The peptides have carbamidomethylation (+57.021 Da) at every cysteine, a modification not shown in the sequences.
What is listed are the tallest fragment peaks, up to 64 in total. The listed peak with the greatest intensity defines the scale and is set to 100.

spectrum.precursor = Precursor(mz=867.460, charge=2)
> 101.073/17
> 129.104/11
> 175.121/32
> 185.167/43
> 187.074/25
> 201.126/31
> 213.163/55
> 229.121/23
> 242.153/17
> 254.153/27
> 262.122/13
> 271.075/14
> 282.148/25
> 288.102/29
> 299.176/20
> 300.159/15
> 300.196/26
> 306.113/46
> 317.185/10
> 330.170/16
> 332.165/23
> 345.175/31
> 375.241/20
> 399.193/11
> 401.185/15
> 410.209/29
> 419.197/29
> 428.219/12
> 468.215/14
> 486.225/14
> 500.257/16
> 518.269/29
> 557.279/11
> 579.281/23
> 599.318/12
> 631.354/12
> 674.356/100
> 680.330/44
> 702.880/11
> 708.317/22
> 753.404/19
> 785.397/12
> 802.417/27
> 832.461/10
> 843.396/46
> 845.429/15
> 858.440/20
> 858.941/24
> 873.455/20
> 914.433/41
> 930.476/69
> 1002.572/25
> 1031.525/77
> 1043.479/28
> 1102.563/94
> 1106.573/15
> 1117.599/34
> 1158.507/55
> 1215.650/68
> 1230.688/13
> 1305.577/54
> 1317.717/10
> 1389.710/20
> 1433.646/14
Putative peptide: DLTSSIDGLQNSEVKK - 0.90
Mods: none
Elemental formula: C72H124N20O29
Matched intensity: 17%
Bond coverage: 7 of 15
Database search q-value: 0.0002
Observed mass: 1732.905 Da
Residues the ladder does not order: D1-L2, G8-L9, Q10-K16
What each peak is: 101.073 = imm. Q, 129.104 = y1-H2O, 201.126 = a2, 229.121 = b2, 330.170 = b3, 399.193 = b4-H2O, 486.225 = b5-H2O, 599.318 = b6-H2O, 702.880 = y13^2+, 753.404 = y14^2+, 785.397 = b15-H2O^2+, 832.461 = y7, 858.941 = p-NH3^2+, 1002.572 = y9, 1117.599 = y10, 1230.688 = y11, 1317.717 = y12

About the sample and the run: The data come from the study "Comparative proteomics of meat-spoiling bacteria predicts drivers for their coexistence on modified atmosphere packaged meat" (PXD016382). The sample: material: bacterial cells; medium: meat simulation medium; time: exponential growth phase. Peptides were generated by digestion with trypsin. Setup: Q Exactive HF-X, HCD.